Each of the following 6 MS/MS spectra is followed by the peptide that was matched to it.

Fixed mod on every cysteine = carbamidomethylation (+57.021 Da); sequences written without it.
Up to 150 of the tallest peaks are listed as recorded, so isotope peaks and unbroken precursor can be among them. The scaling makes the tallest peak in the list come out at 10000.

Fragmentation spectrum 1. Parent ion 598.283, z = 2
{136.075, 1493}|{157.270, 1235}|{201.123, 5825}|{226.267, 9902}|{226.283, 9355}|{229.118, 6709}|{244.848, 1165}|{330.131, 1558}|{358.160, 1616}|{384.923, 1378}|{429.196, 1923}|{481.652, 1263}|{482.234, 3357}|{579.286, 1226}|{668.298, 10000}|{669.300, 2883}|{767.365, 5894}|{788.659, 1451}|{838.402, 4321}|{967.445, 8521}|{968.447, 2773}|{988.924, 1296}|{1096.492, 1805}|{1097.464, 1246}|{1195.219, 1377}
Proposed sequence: VEEAVGESYGR, 99%
Peak labels: 668.298 y6; 967.445 y9; 229.118 b2; 767.365 y7; 201.123 a2; 838.402 y8; 482.234 y4; 669.300 y6 iso1; 968.447 y9 iso1; 429.196 b4; 1096.492 y10; 358.160 b3; 330.131 int. EEA; 136.075 immonium Y

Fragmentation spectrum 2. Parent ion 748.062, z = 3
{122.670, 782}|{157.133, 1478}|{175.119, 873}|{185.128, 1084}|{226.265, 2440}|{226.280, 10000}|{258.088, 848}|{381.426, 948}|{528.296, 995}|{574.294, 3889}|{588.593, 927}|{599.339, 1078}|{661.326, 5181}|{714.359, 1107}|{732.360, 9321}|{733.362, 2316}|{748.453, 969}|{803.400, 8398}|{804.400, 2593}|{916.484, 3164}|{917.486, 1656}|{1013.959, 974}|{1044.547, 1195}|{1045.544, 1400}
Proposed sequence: LAETLAGLEATGAQLAASGAEAAR, 90%
Peak labels: 732.360 y8; 803.400 y9; 661.326 y7; 574.294 y6; 916.484 y10; 804.400 y9 iso1; 733.362 y8 iso1; 917.486 y10 iso1; 157.133 a2; 1045.544 y11 iso1; 1044.547 y11; 714.359 y8-H2O; 185.128 b2; 599.339 b6; 175.119 y1

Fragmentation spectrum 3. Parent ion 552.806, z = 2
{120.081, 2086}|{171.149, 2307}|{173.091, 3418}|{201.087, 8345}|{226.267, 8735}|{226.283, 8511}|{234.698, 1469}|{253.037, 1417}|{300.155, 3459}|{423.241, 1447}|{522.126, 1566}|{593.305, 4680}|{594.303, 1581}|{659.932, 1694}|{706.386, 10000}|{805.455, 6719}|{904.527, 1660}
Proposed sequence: AEVVIFEAAR, 90%
Peak labels: 706.386 y6; 201.087 b2; 805.455 y7; 593.305 y5; 300.155 b3; 173.091 a2; 120.081 immonium F; 904.527 y8; 594.303 y5 iso1

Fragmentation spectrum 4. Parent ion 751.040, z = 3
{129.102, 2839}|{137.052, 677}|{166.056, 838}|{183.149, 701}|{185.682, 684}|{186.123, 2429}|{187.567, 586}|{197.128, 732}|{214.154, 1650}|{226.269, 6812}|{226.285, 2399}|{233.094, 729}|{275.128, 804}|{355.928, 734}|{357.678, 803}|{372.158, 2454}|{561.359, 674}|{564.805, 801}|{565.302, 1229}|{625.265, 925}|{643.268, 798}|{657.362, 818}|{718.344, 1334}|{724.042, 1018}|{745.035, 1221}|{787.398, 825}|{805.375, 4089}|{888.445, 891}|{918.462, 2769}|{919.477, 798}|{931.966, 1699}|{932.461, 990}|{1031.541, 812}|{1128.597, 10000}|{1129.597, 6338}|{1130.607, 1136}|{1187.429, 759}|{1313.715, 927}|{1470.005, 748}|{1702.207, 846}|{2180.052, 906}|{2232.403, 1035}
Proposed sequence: QLM[Oxidation]STTMEGKPLLSNSDNLR, 90%
Peak labels: 1128.597 y10; 1129.597 y10 iso1; 805.375 y7; 918.462 y8; 372.158 b3-NH3; 186.123 int. GK; 931.966 y17++; 214.154 a2; 718.344 y6; 745.035 precursor-H2O+++; 1130.607 y10 iso2; 932.461 y17++ iso1; 1313.715 y12; 888.445 y16++; 787.398 y14++; 657.362 y12++; 1031.541 y9; 564.805 y10++; 233.094 int. TM

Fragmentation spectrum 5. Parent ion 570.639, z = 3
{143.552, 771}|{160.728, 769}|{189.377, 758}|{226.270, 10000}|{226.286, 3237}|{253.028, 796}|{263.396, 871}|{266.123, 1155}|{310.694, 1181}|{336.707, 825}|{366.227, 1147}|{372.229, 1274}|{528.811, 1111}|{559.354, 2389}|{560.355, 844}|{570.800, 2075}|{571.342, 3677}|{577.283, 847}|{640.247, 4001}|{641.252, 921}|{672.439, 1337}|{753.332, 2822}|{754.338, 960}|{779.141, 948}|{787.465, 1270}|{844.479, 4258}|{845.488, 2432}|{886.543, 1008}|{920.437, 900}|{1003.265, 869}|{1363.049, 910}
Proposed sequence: HQMQDLIGDLSLLAR, 99%
Peak labels: 844.479 y8; 640.247 b5; 753.332 b6; 845.488 y8 iso1; 559.354 y5; 672.439 y6; 787.465 y7; 266.123 b2; 754.338 b6 iso1; 641.252 b5 iso1; 560.355 y5 iso1

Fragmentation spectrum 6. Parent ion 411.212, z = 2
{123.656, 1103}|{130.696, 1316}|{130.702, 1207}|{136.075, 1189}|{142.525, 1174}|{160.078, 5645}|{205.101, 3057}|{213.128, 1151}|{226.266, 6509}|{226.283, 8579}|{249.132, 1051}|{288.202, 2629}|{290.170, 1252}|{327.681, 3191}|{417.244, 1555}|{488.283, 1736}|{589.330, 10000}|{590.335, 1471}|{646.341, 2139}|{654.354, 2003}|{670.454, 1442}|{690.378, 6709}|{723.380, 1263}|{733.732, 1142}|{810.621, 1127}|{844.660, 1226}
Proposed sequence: MTTAELR, 99%
Peak labels: 589.330 y5; 690.378 y6; 205.101 a2; 288.202 y2; 488.283 y4; 417.244 y3; 590.335 y5 iso1

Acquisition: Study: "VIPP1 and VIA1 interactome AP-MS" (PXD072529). The study's record names Synechocystis sp. PCC 6803 and Chlamydomonas reinhardtii. Digitonin lysis, anti-VIPP1 (Protein A Dynabeads) or anti-FLAG M2 immunoprecipitation, SDS-PAGE, in-gel reduction, alkylation and trypsin digestion; nano-LC C18 with Orbitrap Exploris 480 FAIMS DDA or Orbitrap Astral DIA. Sample details: extract: co-immunoprecipitation eluate, in-gel trypsin digest. The digest was prepared with trypsin. Frag. method: HCD.